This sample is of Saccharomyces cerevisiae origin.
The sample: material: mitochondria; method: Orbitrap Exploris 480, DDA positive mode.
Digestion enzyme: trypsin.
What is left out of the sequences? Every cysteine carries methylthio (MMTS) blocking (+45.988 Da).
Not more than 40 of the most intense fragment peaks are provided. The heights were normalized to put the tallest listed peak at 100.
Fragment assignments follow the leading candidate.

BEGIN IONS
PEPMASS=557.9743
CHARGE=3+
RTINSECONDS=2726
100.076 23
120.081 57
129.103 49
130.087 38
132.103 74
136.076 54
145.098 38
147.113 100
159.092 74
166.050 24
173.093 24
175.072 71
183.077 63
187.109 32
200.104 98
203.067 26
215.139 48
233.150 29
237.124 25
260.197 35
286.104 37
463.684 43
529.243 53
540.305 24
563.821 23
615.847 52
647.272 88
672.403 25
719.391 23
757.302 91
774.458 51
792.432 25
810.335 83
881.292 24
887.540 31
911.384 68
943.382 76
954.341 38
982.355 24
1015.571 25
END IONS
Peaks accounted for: 147.113 y1+ | 200.104 b2+ | 183.077 b2-NH3+ | 136.076 Imm-Y | 615.847 y10++ | 774.458 y6+ | 129.103 y1-H2O+ | 130.087 y1-NH3+ | 260.197 y2+ | 887.540 y7+ | 792.432 y13-NH3++ | 563.821 y9-NH3++
Proposed peptides: {"AQELSQQLHTYLIK": "probable, 90%"}
Modified residues: none; Chemical formula: C75H122N20O23; Calculated mass: 1670.8992 Da; Mass error: +1.1 ppm; Intensity explained: 33%; Protein's organism: Saccharomyces cerevisiae; Precursor neutral mass: 1670.901 Da; Stretches of unproven order: A1-Q2, E3-L4, S5-Q7, H9-L12